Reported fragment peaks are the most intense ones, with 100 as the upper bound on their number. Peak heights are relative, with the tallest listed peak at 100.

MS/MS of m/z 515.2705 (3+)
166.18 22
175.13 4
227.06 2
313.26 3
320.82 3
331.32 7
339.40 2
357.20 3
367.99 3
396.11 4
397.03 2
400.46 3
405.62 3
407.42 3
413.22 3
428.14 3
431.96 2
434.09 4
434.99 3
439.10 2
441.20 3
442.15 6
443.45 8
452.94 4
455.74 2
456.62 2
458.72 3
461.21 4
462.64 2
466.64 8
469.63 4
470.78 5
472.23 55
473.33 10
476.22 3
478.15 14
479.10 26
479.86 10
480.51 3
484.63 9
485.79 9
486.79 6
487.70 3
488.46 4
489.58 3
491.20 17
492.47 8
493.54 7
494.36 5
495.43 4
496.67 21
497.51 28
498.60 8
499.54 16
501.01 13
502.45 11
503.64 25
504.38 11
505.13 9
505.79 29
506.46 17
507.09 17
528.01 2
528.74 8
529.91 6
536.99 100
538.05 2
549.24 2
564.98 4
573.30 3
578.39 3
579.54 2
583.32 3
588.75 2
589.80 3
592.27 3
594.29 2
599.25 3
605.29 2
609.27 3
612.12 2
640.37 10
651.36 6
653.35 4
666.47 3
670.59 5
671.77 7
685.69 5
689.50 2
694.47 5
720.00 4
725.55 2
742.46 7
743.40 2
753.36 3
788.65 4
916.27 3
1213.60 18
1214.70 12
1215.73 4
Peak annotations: y1 +R at 175.13; y2 +R at 331.32; y2²⁺ at 166.18; y9²⁺ at 452.94; y10²⁺ +A at 488.46; y11²⁺ +P at 536.99; b3 +SRL at 357.20; b4 +D at 472.23; b6 +PA at 640.37; b7 +L at 753.36; b11²⁺ at 506.46; b13 +SD at 1213.60; b11-H2O²⁺ at 497.51; b4 13C at 473.33; b13 13C at 1214.70
Best candidate: SRLDPALGGGSSDRR
Match confidence: confident
Error: +2.2 ppm; Intensity explained: 37%; Source protein: Eukaryotic translation initiation factor 4B (TIF3, P34167); Position in protein: 76-90; Order taken from the database: S1-L3, G8-S11, S12-D13

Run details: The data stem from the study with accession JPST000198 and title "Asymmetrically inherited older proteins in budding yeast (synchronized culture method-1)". Species sampled: Saccharomyces cerevisiae. The protein sample was treated with trypsin for digestion. Measurements were performed with LTQ Orbitrap as the instrument. Fragment tolerance: 0.5 m/z.